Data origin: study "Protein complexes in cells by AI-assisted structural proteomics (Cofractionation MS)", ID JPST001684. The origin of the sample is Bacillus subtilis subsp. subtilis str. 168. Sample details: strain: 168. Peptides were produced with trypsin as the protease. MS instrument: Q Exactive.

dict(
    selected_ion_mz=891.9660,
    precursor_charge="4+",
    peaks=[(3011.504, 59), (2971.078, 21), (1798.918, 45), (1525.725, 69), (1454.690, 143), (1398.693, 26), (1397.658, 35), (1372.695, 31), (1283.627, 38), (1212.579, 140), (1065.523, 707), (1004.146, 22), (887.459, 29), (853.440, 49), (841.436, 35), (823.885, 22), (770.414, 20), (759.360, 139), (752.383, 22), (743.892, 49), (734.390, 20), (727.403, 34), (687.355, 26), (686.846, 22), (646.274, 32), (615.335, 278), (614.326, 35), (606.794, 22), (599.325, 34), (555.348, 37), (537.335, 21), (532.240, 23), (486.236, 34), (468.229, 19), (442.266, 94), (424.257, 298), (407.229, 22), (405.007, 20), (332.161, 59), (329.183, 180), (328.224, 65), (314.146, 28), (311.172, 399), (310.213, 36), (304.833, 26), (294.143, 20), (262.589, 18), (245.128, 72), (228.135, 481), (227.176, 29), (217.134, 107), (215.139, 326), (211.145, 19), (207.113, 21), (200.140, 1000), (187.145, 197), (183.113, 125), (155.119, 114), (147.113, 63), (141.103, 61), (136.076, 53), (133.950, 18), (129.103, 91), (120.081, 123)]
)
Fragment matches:
  200.140 a2
  1065.523 y9
  228.135 b2
  311.172 b3-H2O
  215.139 internal-IT
  424.257 b4-H2O
  615.335 y5
  187.145 internal-IT-CO
  329.183 b3
  1454.690 y13
  1212.579 y10
  120.081 F immonium
  217.134 internal-PF-CO
  442.266 b4
  129.103 y1-H2O
  245.128 internal-PF
  1525.725 y14
  328.224 internal-ITI
  147.113 y1
  332.161 internal-PFS
  853.440 y7
  1283.627 y11
  555.348 b5
  310.213 internal-ITI-H2O
  1397.658 y12
  486.236 internal-PGMTV
  599.325 internal-PGMTVI
  227.176 internal-IL
  887.459 precursor-H2O++++
  314.146 internal-AGNA
  1398.693 b27-NH3++
  532.240 internal-PFSAE
  752.383 y6
  606.794 y10++
  537.335 b5-H2O
  734.390 y6-H2O
  211.145 internal-LP
Peptide: NITILPFSAENIKPGMTVIAGNAFPDTHPEIEK [0.90]
Molecular formula: C161H254N40O49S | Theoretical neutral mass: 3563.8334 Da | Error: +0.4 ppm | Explained intensity: 83% | Backbone bonds with an ion: 14 of 32 | Organism: Bacillus subtilis